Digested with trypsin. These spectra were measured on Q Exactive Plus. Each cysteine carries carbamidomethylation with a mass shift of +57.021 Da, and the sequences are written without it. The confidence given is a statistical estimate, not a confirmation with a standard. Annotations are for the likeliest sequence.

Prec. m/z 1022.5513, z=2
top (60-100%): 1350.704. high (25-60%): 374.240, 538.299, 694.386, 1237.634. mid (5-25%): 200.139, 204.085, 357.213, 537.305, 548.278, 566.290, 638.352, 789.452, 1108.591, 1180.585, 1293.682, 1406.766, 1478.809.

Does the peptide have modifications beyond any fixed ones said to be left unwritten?
No.

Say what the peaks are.
y3 (374.240), y4 (537.305), y5 (638.352), y9 (1108.591), y10 (1237.634), y11 (1350.704), y12 (1478.809), b5 (566.290), b6 (694.386), b10 (1180.585), b11 (1293.682), b12 (1406.766), y3-NH3 (357.213), b5-H2O (548.278), b7-H2O (789.452), a5 (538.299)

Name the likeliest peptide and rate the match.
VVETHKIEEDLLTYNIK (99%)

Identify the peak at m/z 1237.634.
The peak at m/z 1237.634 is assigned to y10, which represents the last 10 residues (EEDLLTYNIK), charge 1+.

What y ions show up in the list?
y3, y4, y5, y9, y10, y11 and y12.

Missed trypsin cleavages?
1, on the C-terminal side of K6.

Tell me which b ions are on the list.
b5, b6, b10, b11 and b12.